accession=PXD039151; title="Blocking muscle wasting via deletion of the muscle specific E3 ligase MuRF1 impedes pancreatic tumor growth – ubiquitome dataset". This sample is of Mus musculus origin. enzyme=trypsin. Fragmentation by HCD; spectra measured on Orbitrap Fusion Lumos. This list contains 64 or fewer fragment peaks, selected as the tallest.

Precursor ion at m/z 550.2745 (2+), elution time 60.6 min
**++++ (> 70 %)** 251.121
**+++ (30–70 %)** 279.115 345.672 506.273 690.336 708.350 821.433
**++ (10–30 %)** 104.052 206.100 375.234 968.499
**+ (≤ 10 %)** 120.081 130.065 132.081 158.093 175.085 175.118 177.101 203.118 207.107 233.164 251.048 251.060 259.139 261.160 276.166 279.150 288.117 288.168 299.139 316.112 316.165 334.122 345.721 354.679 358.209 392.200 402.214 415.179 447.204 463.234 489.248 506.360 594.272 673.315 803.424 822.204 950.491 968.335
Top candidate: MFLW(ox)MVTR
Probability correct: 95%
Runners-up: none in contention
Modifications: oxidation on W4
Mass error: -0.9 ppm
Bond coverage: 7 of 7
Order not fixed by the main ion series: none
Fragment assignments: 104.052 is immonium M | 120.081 is immonium F | 158.093 is y1-NH3 | 175.118 is y1 | 233.164 is internal FL-CO | 251.121 is a2 | 259.139 is y2-NH3 | 261.160 is internal FL | 276.166 is y2 | 279.115 is b2 | 288.168 is internal LW(ox)-CO | 316.165 is internal LW(ox) | 334.122 is internal W(ox)M | 345.672 is y5-H2O^2+ | 354.679 is y5^2+ | 358.209 is y3-NH3 | 375.234 is y3 | 392.200 is b3 | 402.214 is y6-H2O^2+ | 447.204 is internal LW(ox)M | 463.234 is internal FLW(ox) | 489.248 is y4-NH3 | 506.273 is y4 | 594.272 is b4 | 690.336 is y5-H2O | 708.350 is y5 | 803.424 is y6-H2O | 821.433 is y6 | 950.491 is y7-H2O | 968.499 is y7